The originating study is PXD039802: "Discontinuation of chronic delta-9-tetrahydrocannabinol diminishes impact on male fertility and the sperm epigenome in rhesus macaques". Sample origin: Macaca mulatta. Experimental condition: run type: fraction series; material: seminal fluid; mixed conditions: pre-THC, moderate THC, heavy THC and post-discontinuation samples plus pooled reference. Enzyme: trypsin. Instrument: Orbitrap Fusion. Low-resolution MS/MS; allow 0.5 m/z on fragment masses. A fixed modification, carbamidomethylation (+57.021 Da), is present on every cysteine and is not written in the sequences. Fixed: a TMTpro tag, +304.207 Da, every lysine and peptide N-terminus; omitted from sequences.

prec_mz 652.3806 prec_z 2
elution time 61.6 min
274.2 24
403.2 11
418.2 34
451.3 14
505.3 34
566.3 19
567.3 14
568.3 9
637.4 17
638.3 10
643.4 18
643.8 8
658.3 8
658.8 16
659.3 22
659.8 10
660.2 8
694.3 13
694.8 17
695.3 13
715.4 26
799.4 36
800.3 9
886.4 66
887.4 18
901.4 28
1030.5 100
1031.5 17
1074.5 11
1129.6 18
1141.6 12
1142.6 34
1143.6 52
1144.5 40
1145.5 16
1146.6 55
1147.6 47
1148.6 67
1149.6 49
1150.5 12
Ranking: {"LSPLGEEVR": 0.99}
PTMs: only the fixed ones
Elemental formula: C51[13C]7H99N13[15N]2O18
Mass error: -0.1 ppm
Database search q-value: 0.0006
Protein match: Apolipoprotein A-I (APOA1, F7FQM7)
Position in protein: 165-173
Taxon: Macaca mulatta
Marked peaks: 274.2 y2+ | 403.2 y3+ | 418.2 b1+ | 505.3 b2+ | 643.4 precursor-H2O++ | 715.4 b4+ | 799.4 y7+ | 800.3 y7+ isotope | 886.4 y8+ | 887.4 y8+ isotope | 901.4 b6+ | 1030.5 b7+ | 1031.5 b7+ isotope | 1129.6 b8+